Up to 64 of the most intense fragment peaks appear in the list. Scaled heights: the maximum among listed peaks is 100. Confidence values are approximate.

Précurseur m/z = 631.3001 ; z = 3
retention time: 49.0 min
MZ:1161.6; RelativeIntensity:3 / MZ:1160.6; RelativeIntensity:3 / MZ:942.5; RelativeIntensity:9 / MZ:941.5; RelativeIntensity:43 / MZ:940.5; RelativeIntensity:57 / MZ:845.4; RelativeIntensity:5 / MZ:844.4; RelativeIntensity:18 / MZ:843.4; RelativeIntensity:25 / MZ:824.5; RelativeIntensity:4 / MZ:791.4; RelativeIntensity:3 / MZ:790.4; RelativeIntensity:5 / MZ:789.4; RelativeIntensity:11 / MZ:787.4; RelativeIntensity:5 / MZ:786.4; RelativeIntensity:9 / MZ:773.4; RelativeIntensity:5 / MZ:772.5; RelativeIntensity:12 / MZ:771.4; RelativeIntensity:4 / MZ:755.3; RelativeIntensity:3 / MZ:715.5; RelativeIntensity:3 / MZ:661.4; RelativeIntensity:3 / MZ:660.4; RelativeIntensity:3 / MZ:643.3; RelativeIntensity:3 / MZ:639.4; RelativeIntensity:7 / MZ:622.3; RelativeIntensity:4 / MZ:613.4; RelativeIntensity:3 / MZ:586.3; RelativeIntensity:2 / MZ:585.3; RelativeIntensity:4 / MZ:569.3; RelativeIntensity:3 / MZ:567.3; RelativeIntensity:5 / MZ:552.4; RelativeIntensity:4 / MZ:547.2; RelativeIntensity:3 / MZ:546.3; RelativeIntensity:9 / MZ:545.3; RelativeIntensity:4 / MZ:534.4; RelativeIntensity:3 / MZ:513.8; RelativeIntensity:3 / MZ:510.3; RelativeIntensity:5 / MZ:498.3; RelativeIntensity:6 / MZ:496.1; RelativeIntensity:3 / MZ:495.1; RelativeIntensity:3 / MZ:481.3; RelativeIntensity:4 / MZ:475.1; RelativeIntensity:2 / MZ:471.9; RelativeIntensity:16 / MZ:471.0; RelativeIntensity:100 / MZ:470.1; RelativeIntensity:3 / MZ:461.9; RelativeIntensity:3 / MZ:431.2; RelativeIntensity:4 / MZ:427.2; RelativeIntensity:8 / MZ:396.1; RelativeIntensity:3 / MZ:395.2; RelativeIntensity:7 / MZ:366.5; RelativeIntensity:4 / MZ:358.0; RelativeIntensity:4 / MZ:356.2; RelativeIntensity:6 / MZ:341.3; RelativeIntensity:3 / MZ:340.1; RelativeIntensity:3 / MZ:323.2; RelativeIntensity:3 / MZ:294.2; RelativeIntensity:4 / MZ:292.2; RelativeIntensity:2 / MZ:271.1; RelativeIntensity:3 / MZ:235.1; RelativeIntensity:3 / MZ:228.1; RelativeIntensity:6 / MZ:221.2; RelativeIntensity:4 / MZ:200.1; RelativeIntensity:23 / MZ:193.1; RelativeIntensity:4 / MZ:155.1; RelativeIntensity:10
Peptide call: NIQAASFGYPGFEDTFK (0.99)
PTMs: none
Error: -0.2 ppm
Share of listed intensity explained: 67%
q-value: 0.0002
Protein: Extracellular solute-binding protein family 1 (Ccel_0145, B8I4H9)
Taxon: Ruminiclostridium cellulolyticum
Observed mass: 1890.878 Da
Residues the ladder does not order: N1-I2, D14-T15, F16-K17
Fragment matches: a(2) = 200.1 | b(2) = 228.1 | y(2) = 294.2 | b(3) = 356.2 | b(4) = 427.2 | y(8)^2+ = 471.0 | b(5)-17 = 481.3 | b(5) = 498.3 | y(4) = 510.3 | y(9)^2+ = 552.4 | b(6)-18 = 567.3 | b(6) = 585.3 | y(5)-17 = 622.3 | y(5) = 639.4 | b(8)-17 = 772.5 | b(8)-17 isotope = 773.4 | y(6) = 786.4 | y(6) isotope = 787.4 | b(8) = 789.4 | b(8) isotope = 790.4 | y(7) = 843.4 | y(8) = 940.5 | y(8) isotope = 941.5 | y(10) = 1160.6

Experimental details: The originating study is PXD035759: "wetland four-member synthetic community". Cell pellets lysed in SDS/DTT buffer at 60 °C, TCA/acetone precipitation, filter-aided sample preparation with Trypsin/LysC digestion; 2D-LC-MS/MS, label-free, on an Orbitrap instrument. Recorded for this sample: organism: Ruminiclostridium cellulolyticum + Desulfovibrio vulgaris + Methanospirillum hungatei + Methanosaeta concilii; strain: H10 + Hildenborough + JF-1 + GP6; material: cells (quad-culture cell pellet); medium: modified VM medium with 10 g/L cellulose. Enzyme used for proteolysis: trypsin. MS2 spectra: HCD, acquired on LTQ Orbitrap Elite. Fragment m/z values are accurate only to about 0.5.